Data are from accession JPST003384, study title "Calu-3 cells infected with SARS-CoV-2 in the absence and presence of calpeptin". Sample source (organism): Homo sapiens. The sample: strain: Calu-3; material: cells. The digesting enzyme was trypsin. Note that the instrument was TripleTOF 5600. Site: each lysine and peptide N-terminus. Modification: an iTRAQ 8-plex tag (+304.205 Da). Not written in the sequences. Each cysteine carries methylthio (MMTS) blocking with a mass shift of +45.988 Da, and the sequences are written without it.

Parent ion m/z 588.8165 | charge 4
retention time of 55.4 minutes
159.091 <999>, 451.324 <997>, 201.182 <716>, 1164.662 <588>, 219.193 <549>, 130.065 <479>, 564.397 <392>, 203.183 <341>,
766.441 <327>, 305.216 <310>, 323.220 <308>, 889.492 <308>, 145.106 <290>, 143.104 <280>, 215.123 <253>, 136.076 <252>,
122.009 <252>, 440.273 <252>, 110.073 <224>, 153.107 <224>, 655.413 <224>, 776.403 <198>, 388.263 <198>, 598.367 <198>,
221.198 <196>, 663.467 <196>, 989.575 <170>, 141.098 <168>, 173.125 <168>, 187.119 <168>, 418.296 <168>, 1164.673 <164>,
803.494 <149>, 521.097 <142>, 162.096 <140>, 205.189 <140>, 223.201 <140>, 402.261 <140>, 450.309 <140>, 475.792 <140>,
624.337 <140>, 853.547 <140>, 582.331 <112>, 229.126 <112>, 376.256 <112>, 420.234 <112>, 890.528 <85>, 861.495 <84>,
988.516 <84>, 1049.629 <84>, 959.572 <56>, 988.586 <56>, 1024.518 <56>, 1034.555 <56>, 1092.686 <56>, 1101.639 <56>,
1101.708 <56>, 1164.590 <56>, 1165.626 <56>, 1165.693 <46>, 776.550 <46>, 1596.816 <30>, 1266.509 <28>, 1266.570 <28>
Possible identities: {"RTIQFVDWCPTGFK": "99%"}
Mods: only the fixed ones; Elemental formula: C94[13C]14H166N26[15N]2O26S2; Calculated monoisotopic mass: 2351.2380 Da; Mass error: -0.5 ppm; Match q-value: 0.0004; Observed mass: 2351.237 Da; Residues the ladder does not order: R1-Q4, W8-P10, G12-F13
Ion assignments:
- 159.091: Imm-W
- 305.216: whole tag
- 402.261: b4(2+)
- 451.324: y1
- 475.792: b5(2+)
- 655.413: y3
- 803.494: b4
- 1049.629: b6
- 1164.673: b7
- 1596.816: b10